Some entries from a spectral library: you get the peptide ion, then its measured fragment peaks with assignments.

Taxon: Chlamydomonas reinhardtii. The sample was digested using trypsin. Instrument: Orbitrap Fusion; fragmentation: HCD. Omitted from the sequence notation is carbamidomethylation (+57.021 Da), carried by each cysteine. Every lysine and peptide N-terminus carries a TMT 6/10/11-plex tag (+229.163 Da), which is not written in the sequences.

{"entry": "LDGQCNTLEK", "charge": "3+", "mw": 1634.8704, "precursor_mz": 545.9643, "msms": [[505.319, 100, "y_2"], [643.363, 57, "b_4"], [618.404, 44, "y_3"], [376.276, 39, "y_1"], [803.395, 18, "b_5"], [532.331, 17], [515.304, 17, "b_3"], [458.282, 15, "b_2"], [917.438, 14, "b_6"], [719.453, 14, "y_4"], [500.741, 14], [509.746, 13], [615.369, 12, "a_4"], [487.309, 11, "a_3"], [133.043, 11, "immonium C(cam)"], [543.780, 8], [230.171, 8, "tag ion"], [1000.476, 8, "b_7-H2O"], [712.385, 6], [775.399, 6, "a_5"], [1018.486, 6, "b_7"], [816.472, 5, "y_5-NH3"], [833.496, 5, "y_5"], [343.255, 5, "b_1"], [543.286, 5], [275.081, 4, "int CN"], [322.185, 4], [216.098, 4, "int NT"], [504.318, 4], [625.352, 4, "b_4-H2O"], [815.484, 4, "y_5-H2O"], [535.267, 3], [187.144, 3, "int TL-CO"], [313.180, 3], [358.119, 3, "int CNT-H2O"], [356.696, 3], [492.228, 3], [330.698, 3], [402.200, 3], [116.017, 3], [198.088, 3, "int NT-H2O"], [974.467, 3], [487.734, 3], [642.365, 3], [820.421, 3], [786.366, 3, "b_5-NH3"], [701.441, 2, "y_4-H2O"], [540.293, 2, "parent-NH3+++"], [472.308, 2], [359.102, 2], [514.319, 2], [376.131, 2, "int CNT"], [660.389, 2], [990.492, 2, "a_7"], [215.139, 2, "int TL"], [169.134, 2], [534.771, 2], [957.466, 2], [486.742, 2], [617.403, 2], [284.160, 2], [975.484, 2], [197.129, 2, "int TL-H2O"], [539.960, 2, "parent-H2O+++"]]}
Match confidence: confident

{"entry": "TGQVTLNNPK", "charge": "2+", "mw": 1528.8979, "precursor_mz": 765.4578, "msms": [[473.329, 100, "y_2"], [756.945, 89, "parent-NH3++"], [1374.786, 81], [1057.584, 68, "b_8"], [230.170, 63, "tag ion"], [1372.773, 50], [915.548, 46, "y_6"], [516.299, 40, "b_3"], [943.544, 34, "b_7"], [587.375, 33, "y_3"], [756.451, 32, "parent-H2O++"], [615.368, 32, "b_4"], [716.416, 31, "b_5"], [701.416, 27, "y_4"], [743.444, 27], [829.499, 25, "b_6"], [814.498, 25, "y_5"], [331.218, 19, "b_1"], [1300.747, 19], [1014.613, 17, "y_7"], [376.275, 17, "y_1"], [1199.695, 17, "y_9"], [1357.774, 16], [388.240, 12, "b_2"], [1029.592, 12, "a_8"], [488.305, 12, "a_3"], [742.955, 11], [173.464, 10], [1355.752, 9], [734.930, 8], [702.410, 8], [359.204, 8], [173.149, 7], [303.223, 7, "a_1"], [606.348, 7], [1172.656, 6], [1040.560, 6, "b_8-NH3"], [748.423, 6], [173.484, 6], [774.432, 6], [672.396, 6], [688.404, 6], [570.347, 6, "y_3-NH3"], [898.525, 5, "y_6-NH3"], [1142.680, 5, "y_8"], [811.488, 5, "b_6-H2O"], [177.100, 5], [951.466, 5], [698.403, 4, "b_5-H2O"], [176.159, 4], [675.416, 4], [801.507, 4, "a_6"], [1013.568, 4], [1229.669, 4], [747.444, 4], [248.180, 4], [725.376, 4], [1340.746, 4], [733.404, 4], [186.152, 4], [712.388, 4], [474.227, 4], [718.430, 4], [455.316, 4, "y_2-H2O"]]}
Match confidence: confident

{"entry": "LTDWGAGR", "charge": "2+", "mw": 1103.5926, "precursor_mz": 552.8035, "msms": [[546.280, 100, "y_5"], [559.330, 89, "b_3"], [473.330, 54], [947.473, 51], [950.484, 40], [230.171, 30, "tag ion"], [175.119, 23, "y_1"], [802.434, 22, "b_5"], [671.430, 20], [762.354, 19, "y_7"], [713.433, 19], [873.470, 15, "b_6"], [930.488, 15, "b_7"], [282.183, 14], [376.277, 13], [381.251, 12], [343.255, 12, "b_1"], [875.439, 11], [158.093, 10, "y_1-NH3"], [169.097, 9], [543.799, 9, "parent-H2O++"], [530.796, 8], [480.318, 8], [745.412, 8, "b_4"], [215.114, 7, "y_2-NH3"], [475.344, 7], [208.097, 7], [817.423, 7], [392.194, 7], [845.476, 6, "a_6"], [237.168, 6], [315.259, 6, "a_1"], [258.146, 6], [673.367, 6], [902.516, 6], [584.361, 6], [348.689, 6], [248.181, 6], [750.382, 5], [549.343, 5], [286.145, 5], [932.462, 5], [529.247, 5], [746.398, 5], [112.087, 5, "immonium R-NH3"], [929.456, 5], [661.307, 5, "y_6"], [141.103, 5], [558.326, 5], [171.113, 5], [674.382, 4], [574.374, 4], [360.198, 4, "y_4"], [357.220, 4], [640.344, 4], [444.301, 4, "b_2"], [588.431, 3], [426.716, 3], [115.086, 3], [199.108, 3], [521.350, 3], [136.076, 3], [653.417, 3], [903.489, 3]]}
Match confidence: confident